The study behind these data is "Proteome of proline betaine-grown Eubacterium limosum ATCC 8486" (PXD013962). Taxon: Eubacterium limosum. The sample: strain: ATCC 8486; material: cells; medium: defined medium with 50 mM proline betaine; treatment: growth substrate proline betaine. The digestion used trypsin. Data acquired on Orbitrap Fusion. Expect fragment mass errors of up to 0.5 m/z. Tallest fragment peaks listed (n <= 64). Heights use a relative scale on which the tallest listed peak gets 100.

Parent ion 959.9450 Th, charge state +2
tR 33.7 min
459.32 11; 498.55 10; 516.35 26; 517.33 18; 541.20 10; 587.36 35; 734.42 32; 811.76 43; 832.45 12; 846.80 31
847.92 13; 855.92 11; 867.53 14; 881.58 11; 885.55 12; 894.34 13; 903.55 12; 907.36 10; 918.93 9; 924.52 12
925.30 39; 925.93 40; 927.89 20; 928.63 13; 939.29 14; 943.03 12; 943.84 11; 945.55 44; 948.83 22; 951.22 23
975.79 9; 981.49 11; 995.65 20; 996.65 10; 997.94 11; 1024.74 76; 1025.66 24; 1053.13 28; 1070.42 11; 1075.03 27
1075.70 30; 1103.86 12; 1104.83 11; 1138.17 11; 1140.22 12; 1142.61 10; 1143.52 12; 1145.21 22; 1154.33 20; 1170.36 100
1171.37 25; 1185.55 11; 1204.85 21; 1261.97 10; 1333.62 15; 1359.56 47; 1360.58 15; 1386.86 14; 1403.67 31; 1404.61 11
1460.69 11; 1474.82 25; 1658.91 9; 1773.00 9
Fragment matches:
y4	459.32
y5 +G	516.35
y6 +A	587.36
y7 +F	734.42
y8 +F	881.58
y9 +N	995.65
y9^2	498.55
y10 +M(ox)	1142.61
y12 +GC(cam)	1359.56
y14^2 +FD	811.76
y15^2 +A	846.80
y16^2 +L	903.55
b8	924.52
b10 +NF	1185.55
b12 +FA	1403.67
b13 +G	1460.69
b15 +PT	1658.91
p-H2O^2	951.22
y9 M+1	996.65
y12 M+1	1360.58
b12 M+1	1404.61
Suggested sequence: LLAFDGC(cam)M(ox)NFFAGPTNK - 99%
Mods: carbamidomethylation on C7 and oxidation on M8
Calculated mass: 1917.8753 Da
Explained intensity: 32%
Bond coverage: 12 of 16
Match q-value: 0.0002
Measured neutral mass: 1917.875 Da
Order not fixed by the main ion series: F4-D5, G6-C7, P14-T15, N16-K17